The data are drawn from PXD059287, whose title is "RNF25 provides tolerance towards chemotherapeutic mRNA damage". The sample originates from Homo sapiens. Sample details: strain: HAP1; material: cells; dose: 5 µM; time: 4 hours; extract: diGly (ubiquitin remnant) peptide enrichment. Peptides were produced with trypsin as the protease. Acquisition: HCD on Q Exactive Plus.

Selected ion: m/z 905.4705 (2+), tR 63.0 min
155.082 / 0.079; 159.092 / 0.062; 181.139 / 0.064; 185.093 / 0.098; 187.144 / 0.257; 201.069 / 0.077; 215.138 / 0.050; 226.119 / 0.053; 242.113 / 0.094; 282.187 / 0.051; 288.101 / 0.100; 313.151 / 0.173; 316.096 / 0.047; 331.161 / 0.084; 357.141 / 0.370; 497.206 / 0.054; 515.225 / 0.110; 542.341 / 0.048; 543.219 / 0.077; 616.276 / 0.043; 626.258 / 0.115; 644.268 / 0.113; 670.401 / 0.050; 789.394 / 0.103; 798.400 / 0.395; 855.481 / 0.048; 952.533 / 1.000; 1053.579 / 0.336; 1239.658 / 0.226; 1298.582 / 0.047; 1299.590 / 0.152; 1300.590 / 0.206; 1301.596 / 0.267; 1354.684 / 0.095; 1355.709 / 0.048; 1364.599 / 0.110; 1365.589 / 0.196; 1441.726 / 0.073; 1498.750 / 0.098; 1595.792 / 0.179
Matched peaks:
y8: 952.533
y14 2+: 798.400
int PGSD: 357.141
y9: 1053.579
a2: 187.144
y10: 1239.658
y14: 1595.792
int TPN: 313.151
int PGSDWT: 644.268
y14-H2O 2+: 789.394
y13: 1498.750
y11: 1354.684
int PGS: 242.113
int PG: 155.082
int PGSDW: 543.219
y12: 1441.726
y1: 181.139
imm. W: 159.092
y2: 282.187
b2: 215.138
y5: 670.401
y7: 855.481
y4: 542.341
Leading candidate: TLPGSDWTPNAQFITR(+6.02)
Confidence in the match: 99%
PTMs: a heavy SILAC label on R16 | Chemical formula: C75[13C]6H122N22O25 | Theoretical neutral mass: 1808.9153 Da | Precursor mass error: +6.2 ppm | Explained intensity: 69% | Bond coverage: 12 of 15 | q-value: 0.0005 | Protein match: Methionine--tRNA ligase, cytoplasmic (MARS1, P56192) | Residues: 468-483 | Taxon: Homo sapiens | Order taken from the database: T1-L2, N10-A11, F13-I14